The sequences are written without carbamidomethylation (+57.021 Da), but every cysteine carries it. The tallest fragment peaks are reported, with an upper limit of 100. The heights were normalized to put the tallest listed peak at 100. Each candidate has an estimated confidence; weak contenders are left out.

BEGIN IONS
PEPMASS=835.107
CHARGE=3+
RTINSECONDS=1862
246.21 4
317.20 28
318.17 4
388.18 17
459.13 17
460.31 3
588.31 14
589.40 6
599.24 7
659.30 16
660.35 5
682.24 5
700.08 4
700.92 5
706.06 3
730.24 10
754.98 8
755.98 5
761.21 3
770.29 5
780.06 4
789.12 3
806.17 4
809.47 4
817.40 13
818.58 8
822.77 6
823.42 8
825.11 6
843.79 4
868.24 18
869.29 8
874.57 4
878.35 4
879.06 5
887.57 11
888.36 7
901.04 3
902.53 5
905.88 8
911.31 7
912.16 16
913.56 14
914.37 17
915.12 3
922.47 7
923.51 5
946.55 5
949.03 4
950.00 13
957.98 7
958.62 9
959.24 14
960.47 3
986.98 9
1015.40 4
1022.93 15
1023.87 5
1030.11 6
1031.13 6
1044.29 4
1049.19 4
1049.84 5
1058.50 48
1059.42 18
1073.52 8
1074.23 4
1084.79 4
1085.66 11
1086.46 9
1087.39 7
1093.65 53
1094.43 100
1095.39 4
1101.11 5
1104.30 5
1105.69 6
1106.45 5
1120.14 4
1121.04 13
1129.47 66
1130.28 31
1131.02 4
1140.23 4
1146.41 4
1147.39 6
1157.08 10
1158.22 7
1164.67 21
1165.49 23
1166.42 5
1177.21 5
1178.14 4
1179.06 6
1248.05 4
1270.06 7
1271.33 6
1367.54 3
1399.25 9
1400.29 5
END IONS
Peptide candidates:
1. ILVDQLSVFAALEGTESAAEAAAAR (0.99)
Mods: none | Chemical formula: C109H179N29O38 | Bond coverage: 11 of 24 | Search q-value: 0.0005 | Neutral mass: 2502.299 Da | Residues the ladder does not order: I1-S7, V8-T15
Assignments:
246.21	y2
317.20	y3
388.18	y4
459.13	y5
460.31	y5 13C
588.31	y6
589.40	y6 13C
659.30	y7
660.35	y7 13C
730.24	y8
817.40	y9
868.24	y18²⁺
887.57	b17²⁺
946.55	y10
958.62	b19²⁺
1022.93	b20²⁺ or y21-H2O²⁺
1058.50	b21²⁺
1094.43	b22²⁺
1121.04	b23-H2O²⁺ or b23-NH3²⁺
1129.47	b23²⁺
1165.49	b24²⁺

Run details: Enzyme: trypsin. Data were collected on LTQ Orbitrap. Fragment masses are of low resolution, good to about 0.5 m/z.